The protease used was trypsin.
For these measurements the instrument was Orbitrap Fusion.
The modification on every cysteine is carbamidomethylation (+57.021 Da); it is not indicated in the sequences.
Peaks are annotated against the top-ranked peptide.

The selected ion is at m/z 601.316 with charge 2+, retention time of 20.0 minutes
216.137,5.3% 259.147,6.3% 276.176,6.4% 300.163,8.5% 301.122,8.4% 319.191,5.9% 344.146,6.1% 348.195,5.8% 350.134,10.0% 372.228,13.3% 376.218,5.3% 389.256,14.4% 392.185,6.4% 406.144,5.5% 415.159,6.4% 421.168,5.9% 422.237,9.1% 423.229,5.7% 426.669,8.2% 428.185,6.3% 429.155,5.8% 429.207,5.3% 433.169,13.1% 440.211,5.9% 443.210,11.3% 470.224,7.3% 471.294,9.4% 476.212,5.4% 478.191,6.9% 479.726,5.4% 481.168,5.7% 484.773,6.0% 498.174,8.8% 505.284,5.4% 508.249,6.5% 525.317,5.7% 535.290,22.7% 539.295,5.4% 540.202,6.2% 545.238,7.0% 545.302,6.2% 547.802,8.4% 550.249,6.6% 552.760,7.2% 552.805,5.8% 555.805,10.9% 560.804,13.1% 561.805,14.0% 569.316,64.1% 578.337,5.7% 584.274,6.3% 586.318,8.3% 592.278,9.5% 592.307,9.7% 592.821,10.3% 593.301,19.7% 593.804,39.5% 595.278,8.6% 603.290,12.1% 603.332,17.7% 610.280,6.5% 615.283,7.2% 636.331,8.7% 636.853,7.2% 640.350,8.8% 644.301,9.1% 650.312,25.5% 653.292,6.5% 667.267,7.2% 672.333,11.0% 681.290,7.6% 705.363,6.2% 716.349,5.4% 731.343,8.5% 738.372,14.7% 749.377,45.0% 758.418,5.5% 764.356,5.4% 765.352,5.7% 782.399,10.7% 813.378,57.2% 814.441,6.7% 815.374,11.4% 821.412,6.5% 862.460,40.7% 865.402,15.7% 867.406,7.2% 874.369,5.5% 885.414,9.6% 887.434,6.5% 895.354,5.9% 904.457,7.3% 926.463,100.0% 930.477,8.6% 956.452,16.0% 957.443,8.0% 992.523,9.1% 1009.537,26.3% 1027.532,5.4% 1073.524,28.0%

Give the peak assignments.
| m/z | ion |
|---|---|
| 535.29 | y5+ |
| 650.31 | y6+ +D |
| 813.38 | y7+ +Y |
| 926.46 | y8+ +I |
| 1073.52 | y9+ +F |
| 389.26 | b3+ +KFI |
| 738.37 | b6+ +YDA |
| 885.41 | b7+ +M(ox) |
| 443.21 | b7++ |
| 956.45 | b8+ +A |
| 471.29 | y5-CH4SO+ |
| 586.32 | y6-CH4SO+ |
| 749.38 | y7-CH4SO+ |
| 862.46 | y8-CH4SO+ |
| 1009.54 | y9-CH4SO+ |
| 259.15 | b2-NH3+ |
| 372.23 | b3-NH3+ |
| 821.41 | b7-CH4SO+ |
| 867.41 | b7-H2O+ |
| 470.22 | b8-NH3++ |
| 569.32 | p-CH4SO++ |
| 592.31 | p-H2O++ |
| 350.13 | internal YDA |

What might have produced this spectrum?
1. KFIYDAM(ox)AVK - 99%

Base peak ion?
What appears at m/z 926.463 is y8+, namely the last 8 residues (IYDAMAVK), charge 1+.

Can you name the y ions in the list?
y5, y6, y7, y8 and y9.

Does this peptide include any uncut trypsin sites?
Yes; the enzyme missed 1, after K1.